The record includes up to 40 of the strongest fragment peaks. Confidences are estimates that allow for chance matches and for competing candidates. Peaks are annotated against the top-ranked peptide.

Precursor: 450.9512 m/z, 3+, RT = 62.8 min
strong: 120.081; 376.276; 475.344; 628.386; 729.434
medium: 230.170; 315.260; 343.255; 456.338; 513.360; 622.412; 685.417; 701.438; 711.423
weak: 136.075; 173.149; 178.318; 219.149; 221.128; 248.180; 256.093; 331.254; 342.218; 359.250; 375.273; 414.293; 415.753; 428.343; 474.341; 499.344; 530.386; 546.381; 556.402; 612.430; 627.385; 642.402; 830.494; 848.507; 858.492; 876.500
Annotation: [(376.276, "y1+"), (475.344, "y2+"), (622.412, "y3+"), (343.255, "b1+"), (456.338, "b2+"), (513.360, "b3+"), (628.386, "b4+"), (729.434, "b5+"), (876.500, "b6+"), (359.250, "y1-NH3+"), (711.423, "b5-H2O+"), (858.492, "b6-H2O+"), (315.260, "a1+"), (428.343, "a2+"), (701.438, "a5+"), (848.507, "a6+"), (120.081, "immonium F"), (230.170, "cleaved tag")]
Candidate: [TMT6plex]-IIGDTFVK[TMT6plex]
Certainty: 99%
Alternative assignments: -
Modifications: a TMT 6/10/11-plex tag on the N-terminus and a TMT 6/10/11-plex tag on K8 | Molecular formula: C58[13C]8H109N11[15N]2O16 | Calculated monoisotopic mass: 1349.8324 Da | Explained intensity: 88% | Backbone bonds with an ion: 7 of 7 | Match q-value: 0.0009 | Source protein: GMP synthase [glutamine-hydrolyzing] (GMPS, P49915) | Species: Homo sapiens | Neutral mass: 1349.832 Da

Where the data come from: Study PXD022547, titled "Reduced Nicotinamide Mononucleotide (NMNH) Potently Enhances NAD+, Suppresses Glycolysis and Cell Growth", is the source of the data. organism=Homo sapiens. The sample: material: cultured cells. The proteins had been digested by trypsin. Fragment spectra were generated by HCD and measured on Orbitrap Fusion Lumos.